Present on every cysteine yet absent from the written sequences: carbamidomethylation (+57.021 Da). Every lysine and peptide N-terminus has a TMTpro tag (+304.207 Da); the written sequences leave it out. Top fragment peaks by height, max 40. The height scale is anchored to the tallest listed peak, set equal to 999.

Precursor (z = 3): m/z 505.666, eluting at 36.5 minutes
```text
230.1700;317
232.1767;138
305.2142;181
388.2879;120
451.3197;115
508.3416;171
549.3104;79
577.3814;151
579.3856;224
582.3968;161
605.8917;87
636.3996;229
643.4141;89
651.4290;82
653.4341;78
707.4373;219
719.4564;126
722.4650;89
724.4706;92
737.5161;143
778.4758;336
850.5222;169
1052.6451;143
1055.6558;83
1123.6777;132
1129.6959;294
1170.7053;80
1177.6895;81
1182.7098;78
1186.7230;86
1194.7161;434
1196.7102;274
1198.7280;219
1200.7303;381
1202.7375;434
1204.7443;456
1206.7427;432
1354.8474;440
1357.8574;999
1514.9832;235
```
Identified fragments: y1 +K at 451.3197, y2 +G at 508.3416, y4 +GA at 636.3996, y5 +A at 707.4373, y6 +A at 778.4758, b1 +K at 737.5161, precursor at 1514.9832, whole tag at 305.2142
Candidate: KAAGAGK
How sure: 0.98
PTMs: only the fixed ones; Chemical formula: C49[13C]21H122N12[15N]6O17; Theoretical neutral mass: 1513.9762 Da; Matched intensity: 19%; Precursor neutral mass: 1513.976 Da; Order not fixed by the main ion series: G4-A5

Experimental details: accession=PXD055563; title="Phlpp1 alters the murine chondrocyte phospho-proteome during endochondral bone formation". The biological material was derived from Mus musculus. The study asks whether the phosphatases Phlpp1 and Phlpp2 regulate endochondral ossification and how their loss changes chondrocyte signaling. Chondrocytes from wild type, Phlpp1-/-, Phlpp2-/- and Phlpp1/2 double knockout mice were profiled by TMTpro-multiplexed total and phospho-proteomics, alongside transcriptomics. Sample details: material: chondrocytes; extract: total protein (unenriched); fraction: 07. Digestion protease: trypsin. Spectrometer: Orbitrap Fusion Lumos.